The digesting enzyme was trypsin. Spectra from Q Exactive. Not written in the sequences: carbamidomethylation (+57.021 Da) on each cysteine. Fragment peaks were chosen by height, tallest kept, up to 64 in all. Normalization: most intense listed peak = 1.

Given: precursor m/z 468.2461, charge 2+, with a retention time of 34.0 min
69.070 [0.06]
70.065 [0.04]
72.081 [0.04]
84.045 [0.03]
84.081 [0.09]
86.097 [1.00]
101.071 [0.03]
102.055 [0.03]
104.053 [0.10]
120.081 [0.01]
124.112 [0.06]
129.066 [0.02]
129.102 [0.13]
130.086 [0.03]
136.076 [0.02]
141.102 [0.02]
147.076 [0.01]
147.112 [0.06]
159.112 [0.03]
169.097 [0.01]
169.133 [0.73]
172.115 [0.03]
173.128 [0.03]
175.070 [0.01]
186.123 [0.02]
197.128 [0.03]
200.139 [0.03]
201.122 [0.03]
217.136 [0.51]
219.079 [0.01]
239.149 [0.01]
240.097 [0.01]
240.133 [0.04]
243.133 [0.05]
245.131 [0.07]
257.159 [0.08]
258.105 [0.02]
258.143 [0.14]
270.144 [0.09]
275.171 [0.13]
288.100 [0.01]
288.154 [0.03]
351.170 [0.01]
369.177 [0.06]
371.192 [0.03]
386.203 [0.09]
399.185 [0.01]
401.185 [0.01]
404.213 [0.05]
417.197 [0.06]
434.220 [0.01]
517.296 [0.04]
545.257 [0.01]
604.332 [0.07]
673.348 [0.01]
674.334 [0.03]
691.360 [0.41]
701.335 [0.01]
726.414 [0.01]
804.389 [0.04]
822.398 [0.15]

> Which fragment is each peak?
147.112 y1+, 275.171 y2+, 404.213 y3+, 517.296 y4+, 604.332 y5+, 691.360 y6+, 822.398 y7+, 245.131 b2+, 129.102 y1-H2O+, 130.086 y1-NH3+, 257.159 y2-H2O+, 258.143 y2-NH3+, 386.203 y3-H2O+, 673.348 y6-H2O+, 674.334 y6-NH3+, 804.389 y7-H2O+, 401.185 b4-H2O+, 217.136 a2+, 147.076 internal-SS-CO, 173.128 internal-SL-CO, 175.070 internal-SS, 201.122 internal-SL, 219.079 internal-MS, 240.097 internal-EQ-H2O, 243.133 internal-LE, 258.105 internal-EQ, 270.144 internal-SSL-H2O, 288.154 internal-SSL, 371.192 internal-LEQ, 417.197 internal-SSLE, 84.045 immonium E-H2O, 84.081 immonium K-NH3, 86.097 immonium L/I, 101.071 immonium Q, 102.055 immonium E, 104.053 immonium M

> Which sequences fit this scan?
- IMSSLEQK	confident